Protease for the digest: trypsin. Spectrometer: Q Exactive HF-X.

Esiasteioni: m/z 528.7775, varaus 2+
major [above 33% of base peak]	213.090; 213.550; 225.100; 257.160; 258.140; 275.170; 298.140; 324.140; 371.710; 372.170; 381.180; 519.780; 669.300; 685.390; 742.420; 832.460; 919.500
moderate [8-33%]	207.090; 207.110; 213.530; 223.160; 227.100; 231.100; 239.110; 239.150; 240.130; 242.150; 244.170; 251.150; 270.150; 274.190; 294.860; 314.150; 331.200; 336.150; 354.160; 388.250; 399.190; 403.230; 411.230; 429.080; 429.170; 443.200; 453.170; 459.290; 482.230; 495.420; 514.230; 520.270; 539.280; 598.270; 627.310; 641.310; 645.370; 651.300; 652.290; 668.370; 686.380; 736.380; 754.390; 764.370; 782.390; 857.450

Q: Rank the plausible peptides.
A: HSFPEALQK
ID confidence: firm, 99%

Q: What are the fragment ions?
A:
275.17 y2
388.25 y3
459.29 y4
685.39 y6
832.46 y7
919.50 y8
225.10 b2
372.17 b3
598.27 b5
669.30 b6
782.39 b7
257.16 y2-H2O
258.14 y2-NH3
668.37 y6-NH3
207.09 b2-H2O
354.16 b3-H2O
651.30 b6-H2O
764.37 b7-H2O
641.31 a6
754.39 a7
519.78 prec-H2O 2+
520.27 prec-NH3 2+
242.15 internal-LQ
298.14 internal-PEA